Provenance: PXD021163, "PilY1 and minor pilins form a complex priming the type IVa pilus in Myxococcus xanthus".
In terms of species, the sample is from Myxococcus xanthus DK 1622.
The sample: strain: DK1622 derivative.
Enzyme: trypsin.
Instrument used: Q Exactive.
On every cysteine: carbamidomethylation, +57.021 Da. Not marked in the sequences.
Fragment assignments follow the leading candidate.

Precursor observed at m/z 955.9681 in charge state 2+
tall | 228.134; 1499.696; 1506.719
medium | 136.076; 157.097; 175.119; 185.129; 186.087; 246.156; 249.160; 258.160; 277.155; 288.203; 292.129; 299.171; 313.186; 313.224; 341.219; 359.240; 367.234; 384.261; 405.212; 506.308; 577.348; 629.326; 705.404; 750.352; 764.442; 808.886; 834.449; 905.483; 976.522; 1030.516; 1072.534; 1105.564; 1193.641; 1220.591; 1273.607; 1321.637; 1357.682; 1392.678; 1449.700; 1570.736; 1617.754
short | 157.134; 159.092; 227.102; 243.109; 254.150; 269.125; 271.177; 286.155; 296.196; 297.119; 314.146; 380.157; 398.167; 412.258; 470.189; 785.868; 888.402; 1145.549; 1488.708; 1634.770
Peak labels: 175.119 y1; 246.156 y2; 359.240 y3; 506.308 y4; 577.348 y5; 705.404 y6; 834.449 y7; 905.483 y8; 976.522 y9; 1105.564 y10; 1220.591 y11; 1321.637 y12; 1392.678 y13; 1449.700 y14; 1506.719 y15; 1634.770 y16; 277.155 b2; 405.212 b3; 1488.708 y15-H2O; 1617.754 y16-NH3; 808.886 y16-H2O++; 249.160 a2; 157.134 internal LA-CO; 185.129 internal LA; 186.087 internal QG; 243.109 internal QGG; 292.129 internal YQ; 314.146 internal QGGA; 136.076 immonium Y
Possible identities:
#1 IYQGGATDEAAEQAFLAR	0.99
Modified residues: none; Formula: C83H127N23O29; Calculated monoisotopic mass: 1909.9170 Da; Precursor error: +2.4 ppm; Explained intensity: 53%; Cleavages seen: 16 of 17; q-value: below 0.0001; Protein match: Calcineurin-like phosphoesterase domain-containing protein (MXAN_6890, Q1CX68); Taxon: Myxococcus xanthus; Precursor neutral mass: 1909.922 Da; Residues whose order the peaks leave open: I1-Y2